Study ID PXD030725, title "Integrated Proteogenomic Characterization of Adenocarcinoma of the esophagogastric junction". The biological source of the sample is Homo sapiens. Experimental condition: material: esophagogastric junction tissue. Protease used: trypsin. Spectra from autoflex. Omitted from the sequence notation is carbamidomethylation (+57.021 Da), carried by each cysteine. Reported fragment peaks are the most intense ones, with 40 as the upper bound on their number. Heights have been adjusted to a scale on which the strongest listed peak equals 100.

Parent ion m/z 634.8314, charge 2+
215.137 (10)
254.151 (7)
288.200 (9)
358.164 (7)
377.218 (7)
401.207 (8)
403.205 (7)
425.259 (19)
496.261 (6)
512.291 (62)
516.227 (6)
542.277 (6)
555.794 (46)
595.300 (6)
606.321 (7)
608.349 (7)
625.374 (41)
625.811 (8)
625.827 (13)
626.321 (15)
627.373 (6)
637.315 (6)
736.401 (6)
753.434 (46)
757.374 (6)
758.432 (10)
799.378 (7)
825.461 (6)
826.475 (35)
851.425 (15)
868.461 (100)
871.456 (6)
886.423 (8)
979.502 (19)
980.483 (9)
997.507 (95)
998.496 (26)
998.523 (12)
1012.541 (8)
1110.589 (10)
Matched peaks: y2 +LR at 288.200; y3 +H at 425.259; y4 +S at 512.291; y5 +L at 625.374; y6 +Q at 753.434; y6 2+ at 377.218; y7 +D at 868.461; y8 +E at 997.507; y9 +L at 1110.589; y9 2+ at 555.794; y10 2+ +T at 606.321; b4 at 401.207; b5 +D at 516.227; b7 +QL at 757.374; y5-NH3 at 608.349; y6-NH3 at 736.401; y7-NH3 at 851.425; y8-H2O at 979.502; y8-NH3 at 980.483; b3-H2O at 254.151; precursor-H2O 2+ at 625.827; precursor-NH3 2+ at 626.321; internal TL at 215.137
Putative IDs:
1. GTLEDQLSHLR 99%
Modified residues: none
Monoisotopic mass: 1267.6521 Da
Mass error: -3.0 ppm
Source protein: Alpha-actinin-1 (ACTN1, P12814)
Observed mass: 1267.648 Da